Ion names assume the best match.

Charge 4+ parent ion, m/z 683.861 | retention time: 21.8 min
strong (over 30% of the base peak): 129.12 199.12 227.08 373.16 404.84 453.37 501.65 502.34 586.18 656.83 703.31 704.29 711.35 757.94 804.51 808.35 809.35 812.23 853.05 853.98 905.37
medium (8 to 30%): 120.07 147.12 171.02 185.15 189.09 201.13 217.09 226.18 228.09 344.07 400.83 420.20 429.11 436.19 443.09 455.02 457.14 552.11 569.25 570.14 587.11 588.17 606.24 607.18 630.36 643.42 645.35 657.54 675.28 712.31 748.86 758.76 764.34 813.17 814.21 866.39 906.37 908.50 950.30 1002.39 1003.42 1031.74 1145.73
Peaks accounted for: y1-H2O 129.12 | y1 147.12 | a2 189.09 | b2 217.09 | y3 373.16 | y7++ 404.84 | b4 443.09 | y8++ 453.37 | y16+++ 569.25 | y12++ 643.42 | y6 711.35 | y6 M+1 712.31 | y15++ 804.51 | y7 808.35 | y7 M+1 809.35 | y16++ 853.05 | b16++ 866.39 | y8 905.37 | y8 M+1 906.37 | y9 or b19-H2O++ 1002.39 | y19++ 1031.74 | y21++ 1145.73
Best hit: TDPEPMDIEPPPKPSVPPPPIKPEK, probability 0.99
Modifications: none
Theoretical neutral mass: 2731.4143 Da
Matched intensity: 39%
Bond coverage: 12 of 24
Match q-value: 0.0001
Precursor neutral mass: 2731.415 Da
Order taken from the database: T1-D2, P3-E4, P5-M6, D7-E9, P11-K13, P14-V16, P20-K22, P23-E24

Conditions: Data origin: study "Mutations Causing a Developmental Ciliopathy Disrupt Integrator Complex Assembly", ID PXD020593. Species in the dataset: Drosophila melanogaster and Homo sapiens. Experimental condition: strain: S2. The digestion used trypsin. Source instrument: Orbitrap Fusion. Fragment tolerance: 0.5 m/z.